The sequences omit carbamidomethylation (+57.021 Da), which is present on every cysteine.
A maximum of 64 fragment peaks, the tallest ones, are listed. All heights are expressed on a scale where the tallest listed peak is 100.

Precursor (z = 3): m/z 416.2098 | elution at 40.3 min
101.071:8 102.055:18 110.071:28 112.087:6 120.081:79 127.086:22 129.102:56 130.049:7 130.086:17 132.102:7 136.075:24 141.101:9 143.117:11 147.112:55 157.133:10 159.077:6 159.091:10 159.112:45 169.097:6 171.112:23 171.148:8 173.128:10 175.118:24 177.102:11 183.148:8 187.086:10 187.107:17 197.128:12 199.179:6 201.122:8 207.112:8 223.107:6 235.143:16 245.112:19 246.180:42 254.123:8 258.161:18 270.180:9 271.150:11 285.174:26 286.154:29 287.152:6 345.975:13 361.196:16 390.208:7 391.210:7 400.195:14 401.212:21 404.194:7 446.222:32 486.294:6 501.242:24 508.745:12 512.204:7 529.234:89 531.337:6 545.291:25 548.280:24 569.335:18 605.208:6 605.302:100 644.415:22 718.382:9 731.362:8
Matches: {"NREELGFRPE": "99%"}
Modifications: none | Molecular formula: C53H83N17O18 | Calculated mass: 1245.6102 Da | Error: -2.1 ppm | Explained intensity: 37% | Source protein: Poly [ADP-ribose] polymerase 1 (PARP1, P09874) | Position in protein: 166-175 | Protein's organism: Homo sapiens | Observed mass: 1245.608 Da | Cleavage: one end was not made by the enzyme
Peak identities: 102.055: imm E; 112.087: imm R-NH3; 120.081: imm F; 130.049: y1-H2O; 245.112: y2; 254.123: b2-NH3; 271.150: b2; 361.196: internal GFR; 400.195: b3; 401.212: y3; 501.242: a4; 512.204: b4-NH3; 529.234: b4; 548.280: y4; 605.302: y5; 718.382: y6

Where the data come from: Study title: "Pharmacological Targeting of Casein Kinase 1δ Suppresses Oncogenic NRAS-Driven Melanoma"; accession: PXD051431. The specimen is from Homo sapiens. The study asks how oncogenic NRAS Q61 mutants are stabilised in melanoma and identifies CK1δ and the deubiquitinase USP46 as regulators. Tandem affinity purification coupled to mass spectrometry was used to find interactors of FLAG-S-tagged NRAS Q61R and USP46, compared with an empty vector control, in melanoma cells. Sample conditions: material: cells; treatment: bait: FLAG-S-USP46; extract: tandem affinity purification (anti-FLAG then S-protein). Proteins were cut into peptides with trypsin. Fragmentation was carried out by HCD, with Q Exactive as the instrument.